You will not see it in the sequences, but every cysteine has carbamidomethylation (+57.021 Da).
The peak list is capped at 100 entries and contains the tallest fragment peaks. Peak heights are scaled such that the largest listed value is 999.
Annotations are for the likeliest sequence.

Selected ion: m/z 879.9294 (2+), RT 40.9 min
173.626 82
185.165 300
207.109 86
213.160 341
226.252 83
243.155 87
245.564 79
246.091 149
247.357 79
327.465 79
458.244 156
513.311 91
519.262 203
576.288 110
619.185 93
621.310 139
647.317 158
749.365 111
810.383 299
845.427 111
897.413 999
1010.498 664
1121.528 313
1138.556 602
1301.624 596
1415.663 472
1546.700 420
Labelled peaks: 519.262: y4, 647.317: y5 +Q, 810.383: y6 +Y, 897.413: y7 +S, 1010.498: y8 +L, 1138.556: y9 +Q, 1301.624: y10 +Y, 1415.663: y11 +N, 1546.700: y12 +M, 213.160: b2 +LV, 458.244: b4 +MN, 621.310: b5 +Y, 749.365: b6 +Q, 1121.528: y9-NH3, 845.427: b7-NH3, 185.165: a2, 246.091: int(MN)
Top candidate: LVMNYQLSYQDWAK 99%
Modifications: none
Error: -0.3 ppm
Cleavages seen: 9 of 13
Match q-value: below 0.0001
Taxon: Ferrimicrobium acidiphilum
Neutral mass: 1757.844 Da
Termini: one end was not made by the enzyme

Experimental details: Organism: Ferrimicrobium acidiphilum DSM 19497. The peptides come from proteins digested with trypsin. The instrument in this experiment was Orbitrap Fusion; ions were fragmented by HCD.